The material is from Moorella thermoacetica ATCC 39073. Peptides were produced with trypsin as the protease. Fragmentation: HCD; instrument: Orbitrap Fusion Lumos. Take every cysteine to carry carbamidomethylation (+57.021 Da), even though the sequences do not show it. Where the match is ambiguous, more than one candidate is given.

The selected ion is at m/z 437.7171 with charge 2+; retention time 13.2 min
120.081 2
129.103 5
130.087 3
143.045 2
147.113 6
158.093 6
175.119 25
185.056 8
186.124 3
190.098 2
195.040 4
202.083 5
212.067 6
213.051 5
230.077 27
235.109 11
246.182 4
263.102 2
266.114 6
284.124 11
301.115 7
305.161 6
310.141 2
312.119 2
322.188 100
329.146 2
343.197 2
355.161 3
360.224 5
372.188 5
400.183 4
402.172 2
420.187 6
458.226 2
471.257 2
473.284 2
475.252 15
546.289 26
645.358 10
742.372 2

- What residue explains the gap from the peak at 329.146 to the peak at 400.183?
  The spacing comes out at 71.037. That corresponds to alanine (A), residue mass 71.037.

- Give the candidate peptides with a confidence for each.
  DNVADNVK, high

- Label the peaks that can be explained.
  129.10 (y1-H2O); 130.09 (y1-NH3); 147.11 (y1); 202.08 (a2); 212.07 (b2-H2O); 213.05 (b2-NH3); 230.08 (b2); 246.18 (y2); 301.12 (internal ADN); 312.12 (b3-NH3); 329.15 (b3); 343.20 (y3-NH3); 360.22 (y3); 372.19 (a4); 400.18 (b4); 458.23 (y4-NH3); 475.25 (y4); 546.29 (y5); 645.36 (y6); 742.37 (y7-NH3)